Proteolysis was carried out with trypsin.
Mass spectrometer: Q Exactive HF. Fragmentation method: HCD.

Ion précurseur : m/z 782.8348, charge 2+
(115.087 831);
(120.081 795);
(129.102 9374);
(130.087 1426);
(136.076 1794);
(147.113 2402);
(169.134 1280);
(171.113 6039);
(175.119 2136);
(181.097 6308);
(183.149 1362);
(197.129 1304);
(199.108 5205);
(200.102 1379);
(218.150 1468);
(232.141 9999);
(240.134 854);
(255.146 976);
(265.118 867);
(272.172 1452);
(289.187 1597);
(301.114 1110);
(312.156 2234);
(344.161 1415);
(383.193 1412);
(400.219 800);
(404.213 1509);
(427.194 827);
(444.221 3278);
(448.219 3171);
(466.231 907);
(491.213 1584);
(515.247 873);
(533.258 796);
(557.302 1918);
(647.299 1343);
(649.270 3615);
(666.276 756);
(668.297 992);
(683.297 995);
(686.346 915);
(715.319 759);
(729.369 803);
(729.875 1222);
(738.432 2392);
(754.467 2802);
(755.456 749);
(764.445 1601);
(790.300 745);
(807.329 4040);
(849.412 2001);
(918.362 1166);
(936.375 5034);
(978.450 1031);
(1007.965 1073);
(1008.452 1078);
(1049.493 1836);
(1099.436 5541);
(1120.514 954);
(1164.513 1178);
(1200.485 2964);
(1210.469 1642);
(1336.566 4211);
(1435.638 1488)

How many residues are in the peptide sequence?
Number of residues: 14.

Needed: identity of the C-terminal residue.
K, that is, lysine.

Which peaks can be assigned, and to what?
[(147.113, "y(1) +K"), (218.150, "y(2) +A"), (289.187, "y(3) +A"), (404.213, "y(4) +D"), (533.258, "y(5) +E"), (647.299, "y(6) +N"), (807.329, "y(7) +C(cam)"), (936.375, "y(8) +E"), (1099.436, "y(9) +Y"), (1200.485, "y(10) +T"), (649.270, "y(11)++ +P"), (466.231, "b(5)"), (918.362, "b(8) +YEC(cam)"), (129.102, "y(1)-H2O"), (130.087, "y(1)-NH3"), (515.247, "y(5)-H2O"), (790.300, "y(7)-NH3"), (448.219, "b(5)-H2O"), (240.134, "a(3)"), (491.213, "int(PTYE)"), (136.076, "imm Y")]

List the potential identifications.
(pyro)-QGVPTYEC(cam)NEDAAK
ID confidence: 99%

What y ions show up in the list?
y1, y2, y3, y4, y5, y6, y7, y8, y9, y10 and y11.